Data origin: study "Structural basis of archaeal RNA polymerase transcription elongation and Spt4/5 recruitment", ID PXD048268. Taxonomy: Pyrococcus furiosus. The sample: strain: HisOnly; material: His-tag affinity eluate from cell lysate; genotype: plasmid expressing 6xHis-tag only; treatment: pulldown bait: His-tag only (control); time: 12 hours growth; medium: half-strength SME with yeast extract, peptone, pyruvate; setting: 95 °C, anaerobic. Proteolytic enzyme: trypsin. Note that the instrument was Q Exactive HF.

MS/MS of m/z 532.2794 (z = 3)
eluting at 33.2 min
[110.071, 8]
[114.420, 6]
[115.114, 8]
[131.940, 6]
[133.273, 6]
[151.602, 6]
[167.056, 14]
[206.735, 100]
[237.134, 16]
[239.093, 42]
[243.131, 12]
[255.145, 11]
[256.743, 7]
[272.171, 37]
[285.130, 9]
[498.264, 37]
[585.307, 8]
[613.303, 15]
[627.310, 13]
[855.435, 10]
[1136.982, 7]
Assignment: HVGYGVIEIEPEPR
Assignment confidence: high, 90%
Other contenders: none found
Modified residues: none
Formula: C72H111N19O22
Mass error: +0.8 ppm
Measured neutral mass: 1593.816 Da
Interpreted peaks:
110.071 imm(H)
237.134 b2
255.145 y2-NH3
272.171 y2
498.264 y4
613.303 b6
627.310 y5
855.435 b8